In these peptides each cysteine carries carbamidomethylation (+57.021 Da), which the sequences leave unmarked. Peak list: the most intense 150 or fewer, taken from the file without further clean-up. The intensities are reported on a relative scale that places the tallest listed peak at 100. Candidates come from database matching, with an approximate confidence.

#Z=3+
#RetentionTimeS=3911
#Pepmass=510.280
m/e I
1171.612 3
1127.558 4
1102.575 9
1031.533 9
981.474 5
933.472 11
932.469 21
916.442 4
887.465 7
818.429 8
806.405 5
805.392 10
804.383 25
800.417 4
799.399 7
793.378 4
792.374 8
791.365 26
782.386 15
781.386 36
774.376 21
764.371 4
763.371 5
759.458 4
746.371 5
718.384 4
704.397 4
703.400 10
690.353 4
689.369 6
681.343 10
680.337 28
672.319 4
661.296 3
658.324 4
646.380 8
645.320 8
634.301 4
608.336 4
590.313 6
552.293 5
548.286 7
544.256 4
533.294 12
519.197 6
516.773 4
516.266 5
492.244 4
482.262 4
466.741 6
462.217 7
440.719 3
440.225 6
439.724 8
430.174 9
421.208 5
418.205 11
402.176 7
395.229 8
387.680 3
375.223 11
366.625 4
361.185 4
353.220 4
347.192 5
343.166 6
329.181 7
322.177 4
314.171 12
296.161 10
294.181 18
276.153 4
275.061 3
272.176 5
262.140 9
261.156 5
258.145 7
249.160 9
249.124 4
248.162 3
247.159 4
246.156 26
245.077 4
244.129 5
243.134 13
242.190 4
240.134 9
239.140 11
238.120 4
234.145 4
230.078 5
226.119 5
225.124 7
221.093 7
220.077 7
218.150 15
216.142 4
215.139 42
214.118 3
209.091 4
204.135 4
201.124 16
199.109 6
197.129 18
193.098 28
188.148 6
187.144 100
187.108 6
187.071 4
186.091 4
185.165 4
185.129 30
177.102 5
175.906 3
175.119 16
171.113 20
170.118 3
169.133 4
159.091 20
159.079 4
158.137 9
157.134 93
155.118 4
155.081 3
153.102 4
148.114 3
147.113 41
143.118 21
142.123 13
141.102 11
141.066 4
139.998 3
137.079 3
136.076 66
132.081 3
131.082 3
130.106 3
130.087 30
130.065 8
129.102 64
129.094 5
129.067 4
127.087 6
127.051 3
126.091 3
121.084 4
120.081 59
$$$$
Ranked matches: {"AIELAVNDLKDEAK": "99%"}
Modifications: none
Molecular formula: C66H113N17O24
Precursor neutral mass: 1527.818 Da
Order not fixed by the main ion series: A1-I2
What each peak is: 129.102 y1-H2O, 130.087 y1-NH3, 130.106 y1-H2O 13C, 147.113 y1, 148.114 y1 13C, 157.134 a2, 158.137 a2 13C, 185.129 b2, 201.124 y2-NH3, 218.150 y2, 296.161 b3-H2O, 314.171 b3, 329.181 y3-H2O, 347.192 y3, 462.217 y4, 466.741 y8 2+, 516.266 y9 2+, 590.313 y5, 608.336 y11 2+, 703.400 y6, 704.397 y6 13C, 800.417 y7-H2O, 818.429 y7, 932.469 y8, 933.472 y8 13C, 1031.533 y9, 1102.575 y10

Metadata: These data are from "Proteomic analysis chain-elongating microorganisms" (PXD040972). Experimental condition: organism: Clostridium kluyveri-dominated enrichment culture; material: cell pellet; medium: mineral medium. Peptides were generated by digestion with trypsin. The fragmentation method was HCD, and the measurements were made on Q Exactive.